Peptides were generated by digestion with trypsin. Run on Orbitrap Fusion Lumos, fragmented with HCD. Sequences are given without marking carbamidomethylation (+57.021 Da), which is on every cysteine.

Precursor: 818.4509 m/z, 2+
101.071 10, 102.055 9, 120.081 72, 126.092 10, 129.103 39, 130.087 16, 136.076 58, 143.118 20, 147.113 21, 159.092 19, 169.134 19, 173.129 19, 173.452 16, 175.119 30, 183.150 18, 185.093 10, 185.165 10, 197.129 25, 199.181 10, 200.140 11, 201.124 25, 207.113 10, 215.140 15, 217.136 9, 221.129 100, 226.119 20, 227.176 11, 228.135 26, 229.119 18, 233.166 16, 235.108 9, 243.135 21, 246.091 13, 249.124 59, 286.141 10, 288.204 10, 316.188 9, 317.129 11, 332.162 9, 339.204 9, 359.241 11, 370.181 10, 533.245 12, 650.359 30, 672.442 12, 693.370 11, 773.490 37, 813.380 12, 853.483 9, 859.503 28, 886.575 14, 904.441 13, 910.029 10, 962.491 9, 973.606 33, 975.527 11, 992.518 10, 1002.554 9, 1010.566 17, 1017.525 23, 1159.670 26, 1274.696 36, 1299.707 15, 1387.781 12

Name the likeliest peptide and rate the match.
TFIDGESITSLLALR
Estimated confidence: almost certain

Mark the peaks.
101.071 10 unassigned, 102.055 9 imm E, 120.081 72 imm F, 126.092 10 unassigned, 129.103 39 unassigned, 130.087 16 unassigned, 136.076 58 unassigned, 143.118 20 unassigned, 147.113 21 unassigned, 159.092 19 unassigned, 169.134 19 unassigned, 173.129 19 unassigned, 173.452 16 unassigned, 175.119 30 y1, 183.150 18 unassigned, 185.093 10 unassigned, 185.165 10 unassigned, 197.129 25 unassigned, 199.181 10 unassigned, 200.140 11 unassigned, 201.124 25 unassigned, 207.113 10 unassigned, 215.140 15 unassigned, 217.136 9 unassigned, 221.129 100 a2, 226.119 20 unassigned, 227.176 11 unassigned, 228.135 26 unassigned, 229.119 18 unassigned, 233.166 16 unassigned, 235.108 9 unassigned, 243.135 21 unassigned, 246.091 13 unassigned, 249.124 59 b2, 286.141 10 int. IDG, 288.204 10 y2, 316.188 9 unassigned, 317.129 11 unassigned, 332.162 9 unassigned, 339.204 9 unassigned, 359.241 11 y3, 370.181 10 unassigned, 533.245 12 unassigned, 650.359 30 unassigned, 672.442 12 y6, 693.370 11 unassigned, 773.490 37 y7, 813.380 12 unassigned, 853.483 9 unassigned, 859.503 28 unassigned, 886.575 14 y8, 904.441 13 unassigned, 910.029 10 unassigned, 962.491 9 unassigned, 973.606 33 y9, 975.527 11 unassigned, 992.518 10 unassigned, 1002.554 9 unassigned, 1010.566 17 unassigned, 1017.525 23 unassigned, 1159.670 26 y11, 1274.696 36 y12, 1299.707 15 unassigned, 1387.781 12 y13